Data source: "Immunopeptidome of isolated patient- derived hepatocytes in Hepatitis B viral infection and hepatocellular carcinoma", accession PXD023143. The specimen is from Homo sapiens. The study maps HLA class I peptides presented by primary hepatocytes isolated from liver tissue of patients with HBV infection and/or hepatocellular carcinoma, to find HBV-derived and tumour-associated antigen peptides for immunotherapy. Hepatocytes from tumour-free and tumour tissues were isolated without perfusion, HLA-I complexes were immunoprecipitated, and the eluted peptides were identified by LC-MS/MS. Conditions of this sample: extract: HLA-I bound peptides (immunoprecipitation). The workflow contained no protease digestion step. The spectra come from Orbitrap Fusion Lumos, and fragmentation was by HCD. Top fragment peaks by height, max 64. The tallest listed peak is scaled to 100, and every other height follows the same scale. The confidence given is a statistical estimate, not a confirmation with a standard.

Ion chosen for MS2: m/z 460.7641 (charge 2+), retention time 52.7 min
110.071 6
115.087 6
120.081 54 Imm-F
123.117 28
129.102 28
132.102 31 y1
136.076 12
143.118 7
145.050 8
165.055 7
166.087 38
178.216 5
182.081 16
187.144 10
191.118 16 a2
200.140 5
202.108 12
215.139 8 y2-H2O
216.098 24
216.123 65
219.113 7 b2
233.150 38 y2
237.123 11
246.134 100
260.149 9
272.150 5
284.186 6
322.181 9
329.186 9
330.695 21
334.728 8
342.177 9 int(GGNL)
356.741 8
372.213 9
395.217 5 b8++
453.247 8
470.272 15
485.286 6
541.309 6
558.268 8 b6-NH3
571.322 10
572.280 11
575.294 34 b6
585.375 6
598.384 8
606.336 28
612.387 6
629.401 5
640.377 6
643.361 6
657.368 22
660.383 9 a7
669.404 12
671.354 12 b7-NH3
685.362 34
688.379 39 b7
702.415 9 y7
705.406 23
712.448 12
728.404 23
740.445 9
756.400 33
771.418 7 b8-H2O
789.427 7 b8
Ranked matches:
* FAKGGNLTL - confident, 98%
Calculated monoisotopic mass: 919.5127 Da
Explained intensity: 28%
Source protein: SH3 domain-containing YSC84-like protein 1 (SH3YL1, Q96HL8)
Residues: 114-122
Precursor neutral mass: 919.514 Da